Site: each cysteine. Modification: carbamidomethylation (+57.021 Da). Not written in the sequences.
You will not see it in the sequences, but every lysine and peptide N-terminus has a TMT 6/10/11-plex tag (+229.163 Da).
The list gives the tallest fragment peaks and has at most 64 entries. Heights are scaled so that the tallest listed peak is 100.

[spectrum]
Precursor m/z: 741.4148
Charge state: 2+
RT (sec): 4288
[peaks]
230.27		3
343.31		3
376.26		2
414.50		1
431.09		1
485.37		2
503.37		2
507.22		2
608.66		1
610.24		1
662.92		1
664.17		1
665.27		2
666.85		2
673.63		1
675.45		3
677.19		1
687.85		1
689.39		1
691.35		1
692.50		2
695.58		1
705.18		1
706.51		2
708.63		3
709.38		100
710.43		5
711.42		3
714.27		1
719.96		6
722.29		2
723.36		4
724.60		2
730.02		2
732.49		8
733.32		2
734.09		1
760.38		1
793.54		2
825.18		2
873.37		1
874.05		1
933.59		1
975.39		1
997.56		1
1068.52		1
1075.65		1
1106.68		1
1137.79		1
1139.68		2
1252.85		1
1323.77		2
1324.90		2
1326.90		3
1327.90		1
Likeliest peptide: LAAGM[+15.9949]AGSAMK
ID confidence: fairly confident, 90%
Elemental formula: C57[13C]8H114N14[15N]2O18S2 | Mass error: +0.2 ppm | Cleavages seen: 2 of 10 | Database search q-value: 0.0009 | Protein: Secretory carrier membrane protein (PAPYR_207, A0ABQ8UYY1) | Protein positions: 5-15 | Protein's organism: Paratrimastix pyriformis | Measured neutral mass: 1480.815 Da | Order not shown by the fragments: A2-G7, S8-K11
Ion assignments:
343.31 → b1
665.27 → y4

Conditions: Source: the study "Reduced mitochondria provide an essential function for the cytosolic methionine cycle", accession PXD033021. The sample under study is from Paratrimastix pyriformis. Recorded for this sample: material: cells; tmt channels: differential centrifugation subcellular fractions (LOPIT). Peptides were produced with trypsin as the protease. Acquired on Orbitrap Fusion with CID. Fragment masses are of low resolution, good to about 0.5 m/z.